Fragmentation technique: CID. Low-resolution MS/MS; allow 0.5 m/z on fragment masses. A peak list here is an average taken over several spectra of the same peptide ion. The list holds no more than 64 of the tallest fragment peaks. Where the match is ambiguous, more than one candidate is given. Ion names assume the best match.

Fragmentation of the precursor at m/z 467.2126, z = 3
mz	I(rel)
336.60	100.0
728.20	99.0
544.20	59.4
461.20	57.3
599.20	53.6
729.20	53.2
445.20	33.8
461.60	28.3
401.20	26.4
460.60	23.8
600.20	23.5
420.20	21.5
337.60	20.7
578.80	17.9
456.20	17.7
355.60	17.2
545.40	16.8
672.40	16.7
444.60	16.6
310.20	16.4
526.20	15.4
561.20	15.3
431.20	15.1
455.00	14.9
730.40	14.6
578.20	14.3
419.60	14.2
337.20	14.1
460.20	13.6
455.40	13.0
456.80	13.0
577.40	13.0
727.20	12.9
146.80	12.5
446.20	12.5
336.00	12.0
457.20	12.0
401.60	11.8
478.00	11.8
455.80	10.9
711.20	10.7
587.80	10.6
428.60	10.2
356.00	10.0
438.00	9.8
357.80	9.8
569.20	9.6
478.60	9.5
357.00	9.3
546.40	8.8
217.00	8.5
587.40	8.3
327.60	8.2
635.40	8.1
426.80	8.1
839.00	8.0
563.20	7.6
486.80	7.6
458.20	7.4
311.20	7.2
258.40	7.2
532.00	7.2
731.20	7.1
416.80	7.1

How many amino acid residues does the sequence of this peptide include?
It has 11 residues.

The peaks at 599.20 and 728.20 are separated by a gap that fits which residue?
Gap of 129.00 observed, consistent with residue mass 129.04 for glutamate (E).

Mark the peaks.
| m/z | ion |
|---|---|
| 310.20 | y2 |
| 336.60 | b6 2+ |
| 401.20 | b7 2+ |
| 428.60 | y6 2+ |
| 445.20 | b4 |
| 446.20 | b4 M+1 |
| 461.20 | p-H2O 3+ |
| 544.20 | b5 |
| 578.20 | y9 2+ |
| 599.20 | y4 |
| 600.20 | y4 M+1 |
| 672.40 | b6 |
| 728.20 | y5 |
| 729.20 | y5 M+1 |

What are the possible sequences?
MIAEVQEEC[Carbamidomethyl]YK
Posterior probability: 0.99

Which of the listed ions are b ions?
b4, b5, b6 and b7.

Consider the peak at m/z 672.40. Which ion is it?
You are looking at b6 at m/z 672.40, which corresponds to the first 6 residues (MIAEVQ), charge 1+.